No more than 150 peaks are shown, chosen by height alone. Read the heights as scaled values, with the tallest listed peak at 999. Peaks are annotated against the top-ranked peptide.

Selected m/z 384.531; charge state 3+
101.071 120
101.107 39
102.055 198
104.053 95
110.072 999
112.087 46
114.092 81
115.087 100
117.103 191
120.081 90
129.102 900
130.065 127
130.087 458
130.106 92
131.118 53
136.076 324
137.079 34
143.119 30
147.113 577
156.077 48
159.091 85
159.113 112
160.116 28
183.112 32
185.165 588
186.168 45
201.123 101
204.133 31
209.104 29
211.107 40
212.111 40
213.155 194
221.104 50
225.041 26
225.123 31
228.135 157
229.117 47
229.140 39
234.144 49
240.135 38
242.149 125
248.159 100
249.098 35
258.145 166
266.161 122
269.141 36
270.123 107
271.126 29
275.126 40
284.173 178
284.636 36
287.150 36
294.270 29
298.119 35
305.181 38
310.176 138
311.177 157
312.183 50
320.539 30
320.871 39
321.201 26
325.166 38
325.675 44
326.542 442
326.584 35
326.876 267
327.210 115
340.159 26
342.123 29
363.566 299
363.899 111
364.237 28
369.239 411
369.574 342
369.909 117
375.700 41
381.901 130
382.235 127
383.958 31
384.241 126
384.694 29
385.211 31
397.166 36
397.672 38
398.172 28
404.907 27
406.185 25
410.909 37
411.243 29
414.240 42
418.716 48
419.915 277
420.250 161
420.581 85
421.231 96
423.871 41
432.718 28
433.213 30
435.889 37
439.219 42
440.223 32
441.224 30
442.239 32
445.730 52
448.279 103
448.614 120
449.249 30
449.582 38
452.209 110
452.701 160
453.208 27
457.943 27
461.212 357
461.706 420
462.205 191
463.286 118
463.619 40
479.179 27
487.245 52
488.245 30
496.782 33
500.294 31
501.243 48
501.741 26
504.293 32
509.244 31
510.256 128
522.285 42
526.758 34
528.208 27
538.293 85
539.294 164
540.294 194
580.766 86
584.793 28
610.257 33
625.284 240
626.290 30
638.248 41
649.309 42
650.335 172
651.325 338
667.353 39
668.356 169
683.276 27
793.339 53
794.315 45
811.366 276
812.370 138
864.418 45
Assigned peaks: 147.11: y1 +K, 284.17: y2 +H, 421.23: y3 +H, 625.28: y5 +CT, 811.37: y6 +W, 406.19: y6 2+, 271.13: y6 3+, 526.76: y8 2+ +IQ, 129.10: y1-H2O, 130.09: y1-NH3, 266.16: y2-H2O, 397.67: y6-NH3 2+, 461.21: y7-H2O 2+, 461.71: y7-NH3 2+, 185.17: a2, 342.12: int CTH, 479.18: int CTHH, 101.07: immonium Q, 101.11: immonium K, 110.07: immonium H, 159.09: immonium W, 130.11: y1-H2O isotope, 186.17: a2 isotope, 398.17: y6-NH3 2+ isotope, 462.21: y7-NH3 2+ isotope, 626.29: y5 isotope, 812.37: y6 isotope
Possible sequences:
* VIQWCTHHK | confident
Mods: none
Chemical formula: C52H78N16O12S
Intensity explained: 37%
Protein match: S-phase kinase-associated protein 1 (Skp1, Q9WTX5)
Position in protein: 58-66
Organism: Mus musculus
Residues the ladder does not order: I2-Q3, C5-T6

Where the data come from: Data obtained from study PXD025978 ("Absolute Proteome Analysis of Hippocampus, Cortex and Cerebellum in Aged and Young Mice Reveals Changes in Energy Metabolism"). Material from Mus musculus was analysed. Sample details: strain: C57BL/10J; extract: SDS lysate, MED FASP LysC and trypsin digest. The enzyme used for digestion was trypsin. Acquisition: HCD on Q Exactive HF.